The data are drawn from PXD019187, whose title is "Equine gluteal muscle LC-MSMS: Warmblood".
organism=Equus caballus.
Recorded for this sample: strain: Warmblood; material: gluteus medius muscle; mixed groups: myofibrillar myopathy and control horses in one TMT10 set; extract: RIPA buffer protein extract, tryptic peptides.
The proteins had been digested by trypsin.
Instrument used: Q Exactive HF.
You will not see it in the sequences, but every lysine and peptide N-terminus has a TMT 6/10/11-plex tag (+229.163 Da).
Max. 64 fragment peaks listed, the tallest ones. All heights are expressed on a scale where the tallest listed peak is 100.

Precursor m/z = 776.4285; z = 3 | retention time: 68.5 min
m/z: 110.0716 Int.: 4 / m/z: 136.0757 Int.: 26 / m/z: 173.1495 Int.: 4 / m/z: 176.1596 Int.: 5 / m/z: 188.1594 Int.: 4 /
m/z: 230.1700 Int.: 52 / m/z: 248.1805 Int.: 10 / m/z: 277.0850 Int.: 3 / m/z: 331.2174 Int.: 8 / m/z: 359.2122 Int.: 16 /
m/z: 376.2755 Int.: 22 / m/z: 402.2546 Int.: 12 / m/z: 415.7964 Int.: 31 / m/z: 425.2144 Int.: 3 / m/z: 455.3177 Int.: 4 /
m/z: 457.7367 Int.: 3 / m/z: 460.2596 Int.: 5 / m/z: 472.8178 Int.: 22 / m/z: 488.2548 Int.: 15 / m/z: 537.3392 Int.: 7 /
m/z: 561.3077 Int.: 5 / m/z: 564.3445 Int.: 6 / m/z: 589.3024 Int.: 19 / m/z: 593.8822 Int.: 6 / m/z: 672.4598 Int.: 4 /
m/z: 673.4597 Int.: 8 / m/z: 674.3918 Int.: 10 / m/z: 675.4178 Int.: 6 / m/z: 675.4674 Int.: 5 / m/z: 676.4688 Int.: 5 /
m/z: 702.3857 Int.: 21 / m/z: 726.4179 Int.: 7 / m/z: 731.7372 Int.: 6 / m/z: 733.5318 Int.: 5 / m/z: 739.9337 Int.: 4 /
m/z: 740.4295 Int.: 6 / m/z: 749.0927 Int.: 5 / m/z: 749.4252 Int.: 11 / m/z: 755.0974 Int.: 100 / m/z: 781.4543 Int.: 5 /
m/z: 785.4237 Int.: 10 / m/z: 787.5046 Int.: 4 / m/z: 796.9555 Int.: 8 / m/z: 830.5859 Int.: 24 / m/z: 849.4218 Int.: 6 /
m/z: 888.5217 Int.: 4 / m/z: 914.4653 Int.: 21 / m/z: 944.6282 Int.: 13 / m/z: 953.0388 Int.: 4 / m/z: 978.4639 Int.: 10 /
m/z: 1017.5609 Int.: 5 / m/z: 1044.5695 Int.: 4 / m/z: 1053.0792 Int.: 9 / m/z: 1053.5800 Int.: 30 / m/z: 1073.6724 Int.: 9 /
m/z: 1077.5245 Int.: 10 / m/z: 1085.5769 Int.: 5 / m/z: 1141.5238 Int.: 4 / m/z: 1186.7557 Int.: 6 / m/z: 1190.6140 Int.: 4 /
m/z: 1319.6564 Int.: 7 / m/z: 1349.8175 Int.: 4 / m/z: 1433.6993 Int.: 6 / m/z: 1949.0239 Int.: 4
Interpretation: EETLM[Oxidation]EYLENPKK
Assignment confidence: high
Modifications: oxidation on M5
Formula: C95[13C]12H174N19[15N]3O32S
Calculated monoisotopic mass: 2326.2699 Da
Precursor error: -2.7 ppm
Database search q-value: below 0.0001
Neutral mass: 2326.264 Da
Residues the ladder does not order: none
Ion assignments:
ion	m/z
parent-CH4SO^3	755.0974
tag ion	230.1700
y3^2	415.7964
Y immonium	136.0757
y3	830.5859
y1	376.2755
y4^2	472.8178
b6-CH4SO	914.4653
b4	702.3857
b3	589.3024
b1	359.2122
b2	488.2548
y4	944.6282
a4	674.3918
b5-CH4SO	785.4237
b7-CH4SO	1077.5245
b6	978.4639
y5	1073.6724
a1	331.2174
b9-CH4SO	1319.6564
y5^2	537.3392
b10-CH4SO	1433.6993
y6	1186.7557
y8^2 iso1	740.4295
b5	849.4218
y7^2	675.4178
y6^2	593.8822
a2	460.2596
a3	561.3077
y2	733.5318
y8^2	739.9337
b8-CH4SO	1190.6140
b7	1141.5238
internal PK	455.3177
y7	1349.8175
internal M[Oxidation]E	277.0850